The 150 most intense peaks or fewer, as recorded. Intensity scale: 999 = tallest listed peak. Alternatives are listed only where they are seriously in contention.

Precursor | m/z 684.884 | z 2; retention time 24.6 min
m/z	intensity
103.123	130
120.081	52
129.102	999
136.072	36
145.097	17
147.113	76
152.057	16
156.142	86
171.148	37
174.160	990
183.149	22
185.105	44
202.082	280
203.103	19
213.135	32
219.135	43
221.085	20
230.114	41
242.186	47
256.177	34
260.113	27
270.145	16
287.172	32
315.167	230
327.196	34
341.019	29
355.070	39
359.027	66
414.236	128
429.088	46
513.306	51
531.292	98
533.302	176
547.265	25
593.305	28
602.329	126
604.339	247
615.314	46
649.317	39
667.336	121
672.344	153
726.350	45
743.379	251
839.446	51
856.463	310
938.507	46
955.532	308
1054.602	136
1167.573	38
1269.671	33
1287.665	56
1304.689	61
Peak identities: 202.082 [b2], 230.114 [y2], 287.172 [a3], 315.167 [b3], 414.236 [b4], 513.306 [b5], 672.344 [y6], 726.350 [y7-NH3], 743.379 [y7], 856.463 [y8], 938.507 [y9-NH3], 955.532 [y9], 1054.602 [y10]
Possible peptides:
* SNIVVIAATNRPN	0.99
Elemental formula: C58H101N19O19; Matched intensity: 33%; Bonds covered: 7 of 12; Measured neutral mass: 1367.753 Da; Specificity: one end was not made by the enzyme

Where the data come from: Protease used: trypsin.